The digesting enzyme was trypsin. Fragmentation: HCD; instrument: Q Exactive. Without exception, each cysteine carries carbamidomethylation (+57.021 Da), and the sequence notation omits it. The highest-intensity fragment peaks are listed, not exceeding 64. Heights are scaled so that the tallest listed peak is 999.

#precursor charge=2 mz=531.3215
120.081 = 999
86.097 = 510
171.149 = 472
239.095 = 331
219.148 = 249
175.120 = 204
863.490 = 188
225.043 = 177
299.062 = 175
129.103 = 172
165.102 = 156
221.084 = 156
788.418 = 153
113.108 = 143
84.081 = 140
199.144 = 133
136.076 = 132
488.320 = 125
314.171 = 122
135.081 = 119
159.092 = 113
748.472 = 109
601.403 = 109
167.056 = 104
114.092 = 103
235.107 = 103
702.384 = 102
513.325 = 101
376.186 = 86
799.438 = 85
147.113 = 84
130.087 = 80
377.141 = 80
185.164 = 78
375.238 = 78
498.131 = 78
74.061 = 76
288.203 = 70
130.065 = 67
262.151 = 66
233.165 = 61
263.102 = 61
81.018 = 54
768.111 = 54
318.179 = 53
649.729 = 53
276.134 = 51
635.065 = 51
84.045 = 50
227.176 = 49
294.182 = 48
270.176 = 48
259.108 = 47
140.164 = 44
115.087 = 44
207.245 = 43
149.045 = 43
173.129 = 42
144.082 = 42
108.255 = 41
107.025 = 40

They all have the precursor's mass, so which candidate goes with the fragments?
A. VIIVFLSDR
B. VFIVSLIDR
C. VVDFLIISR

Result: C, VVDFLIISR.

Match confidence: high
What each peak is:
86.097  imm L/I
120.081  imm F
171.149  a2
175.120  y1
199.144  b2
227.176  internal LI
235.107  internal DF-CO
262.151  y2
263.102  internal DF
314.171  b3
375.238  y3
376.186  internal DFL
488.320  y4
601.403  y5
748.472  y6